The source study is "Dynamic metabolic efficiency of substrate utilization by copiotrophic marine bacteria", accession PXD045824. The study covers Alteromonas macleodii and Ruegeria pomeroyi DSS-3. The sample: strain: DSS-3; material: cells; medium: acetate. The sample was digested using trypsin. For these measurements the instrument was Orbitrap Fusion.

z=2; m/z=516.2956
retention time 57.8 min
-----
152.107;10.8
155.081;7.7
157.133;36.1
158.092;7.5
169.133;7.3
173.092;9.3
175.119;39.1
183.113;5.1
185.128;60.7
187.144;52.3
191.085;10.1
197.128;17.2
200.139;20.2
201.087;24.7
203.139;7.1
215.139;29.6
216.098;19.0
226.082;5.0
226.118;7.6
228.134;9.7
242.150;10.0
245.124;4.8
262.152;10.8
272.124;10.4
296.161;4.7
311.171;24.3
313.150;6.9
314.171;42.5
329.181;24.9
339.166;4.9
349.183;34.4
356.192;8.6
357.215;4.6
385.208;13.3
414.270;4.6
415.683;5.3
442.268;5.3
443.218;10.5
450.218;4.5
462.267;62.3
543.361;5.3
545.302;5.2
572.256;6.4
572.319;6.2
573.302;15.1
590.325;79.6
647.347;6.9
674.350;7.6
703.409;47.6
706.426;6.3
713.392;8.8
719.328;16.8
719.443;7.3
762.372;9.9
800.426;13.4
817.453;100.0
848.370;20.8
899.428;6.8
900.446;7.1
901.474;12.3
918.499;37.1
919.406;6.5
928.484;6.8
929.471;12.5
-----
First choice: LTNLQLSSR, probability 99%
Elemental formula: C43H78N14O15; Intensity explained: 61%; Bonds covered: 8 of 8; From protein: GTP pyrophosphokinase rsh (SPO3203, Q5LNK1); Order not fixed by the main ion series: none
Identified fragments:
158.092 → y(1)-NH3+
175.119 → y(1)+
187.144 → a(2)+
197.128 → b(2)-H2O+
200.139 → internal-NL-CO
215.139 → b(2)+
216.098 → internal-TN
228.134 → internal-NL
242.150 → internal-LQ
245.124 → y(2)-NH3+
262.152 → y(2)+
311.171 → b(3)-H2O+
329.181 → b(3)+
349.183 → y(3)+
356.192 → internal-NLQ
414.270 → a(4)+
442.268 → b(4)+
462.267 → y(4)+
572.319 → y(5)-H2O+
573.302 → y(5)-NH3+
590.325 → y(5)+
703.409 → y(6)+
800.426 → y(7)-NH3+
817.453 → y(7)+
901.474 → y(8)-NH3+
918.499 → y(8)+